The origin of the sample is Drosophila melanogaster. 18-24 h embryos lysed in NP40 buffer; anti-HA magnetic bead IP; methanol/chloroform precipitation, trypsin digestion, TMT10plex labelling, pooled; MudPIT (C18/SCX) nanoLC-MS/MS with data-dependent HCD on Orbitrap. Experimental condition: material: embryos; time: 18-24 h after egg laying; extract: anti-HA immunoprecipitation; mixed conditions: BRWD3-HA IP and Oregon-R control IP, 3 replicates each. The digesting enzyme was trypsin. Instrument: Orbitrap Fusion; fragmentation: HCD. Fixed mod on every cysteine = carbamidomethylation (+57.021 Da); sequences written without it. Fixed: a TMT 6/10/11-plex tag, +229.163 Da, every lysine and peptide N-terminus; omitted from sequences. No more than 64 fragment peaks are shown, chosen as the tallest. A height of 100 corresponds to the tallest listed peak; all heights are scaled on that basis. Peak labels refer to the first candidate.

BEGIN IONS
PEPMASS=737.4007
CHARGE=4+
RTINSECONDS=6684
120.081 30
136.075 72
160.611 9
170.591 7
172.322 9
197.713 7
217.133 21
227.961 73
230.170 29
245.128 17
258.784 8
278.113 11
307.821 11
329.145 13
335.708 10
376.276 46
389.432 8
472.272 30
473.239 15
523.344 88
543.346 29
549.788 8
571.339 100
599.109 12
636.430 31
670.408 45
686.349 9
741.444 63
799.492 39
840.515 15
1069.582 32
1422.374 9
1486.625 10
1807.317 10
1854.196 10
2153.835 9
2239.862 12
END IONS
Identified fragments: {"376.276": "y1 +K", "523.344": "y2 +F", "636.430": "y3 +L", "799.492": "y4 +Y", "472.272": "b3 +GAN", "571.339": "b4 +V", "670.408": "b5 +V", "741.444": "b6 +A", "840.515": "b7 +V", "1069.582": "b9 +ND", "543.346": "a4", "217.133": "int PF-CO", "245.128": "int PF", "278.113": "int NY", "329.145": "int VND", "473.239": "int DPFI", "686.349": "int PFIDVN", "120.081": "immonium F", "136.075": "immonium Y", "230.170": "intact tag"}
Possible sequences:
* GANVVAVNDPFIDVNYMVYLFK, good
PTMs: only the fixed ones
Formula: C133[13C]8H214N28[15N]2O36S
Mass error: -1.0 ppm
Share of listed intensity explained: 77%
Bonds covered: 10 of 21
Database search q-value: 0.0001
From protein: Glyceraldehyde-3-phosphate dehydrogenase 2 (Gapdh2, P07487)
Location: 24-45
Species: Drosophila melanogaster
Neutral mass: 2945.574 Da
Order not fixed by the main ion series: G1-N3, N8-D9, P10-V18